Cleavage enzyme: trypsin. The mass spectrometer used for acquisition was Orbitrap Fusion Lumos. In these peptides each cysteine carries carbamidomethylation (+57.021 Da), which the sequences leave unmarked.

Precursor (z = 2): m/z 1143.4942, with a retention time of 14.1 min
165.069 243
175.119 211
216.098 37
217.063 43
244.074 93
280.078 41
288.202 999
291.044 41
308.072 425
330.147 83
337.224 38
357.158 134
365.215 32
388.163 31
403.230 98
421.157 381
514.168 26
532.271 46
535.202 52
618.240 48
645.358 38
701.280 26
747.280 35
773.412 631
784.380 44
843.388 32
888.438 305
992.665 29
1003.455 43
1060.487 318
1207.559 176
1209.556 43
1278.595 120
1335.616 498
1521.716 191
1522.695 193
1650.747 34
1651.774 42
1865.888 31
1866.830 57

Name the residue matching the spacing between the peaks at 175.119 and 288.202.
The step is 113.083; leucine or isoleucine (L/I) has residue mass 113.084 and matches it.

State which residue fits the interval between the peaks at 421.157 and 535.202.
The observed gap, 114.045, agrees with the residue mass of asparagine (N), 114.043.

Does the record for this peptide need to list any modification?
Yep: oxidation on M1.

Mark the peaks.
175.119: y1; 288.202: y2; 403.230: y3; 532.271: y4; 645.358: y5; 773.412: y7; 888.438: y8; 1003.455: y9; 1060.487: y10; 1207.559: y11; 1278.595: y12; 1335.616: y13; 1650.747: y15; 308.072: b2; 421.157: b3; 535.202: b4; 244.074: b2-CH4SO; 357.158: b3-CH4SO; 618.240: b5-H2O; 747.280: b6-H2O; 280.078: a2; 216.098: int NT; 388.163: int CIN

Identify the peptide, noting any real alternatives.
M[+15.9949]CINTEWGAFGDDGALEDIR - 99%

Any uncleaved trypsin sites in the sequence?
Zero.

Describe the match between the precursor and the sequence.
Theory gives m/z 1143.4937; the error is then +0.4 ppm.

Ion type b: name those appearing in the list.
b2, b3 and b4.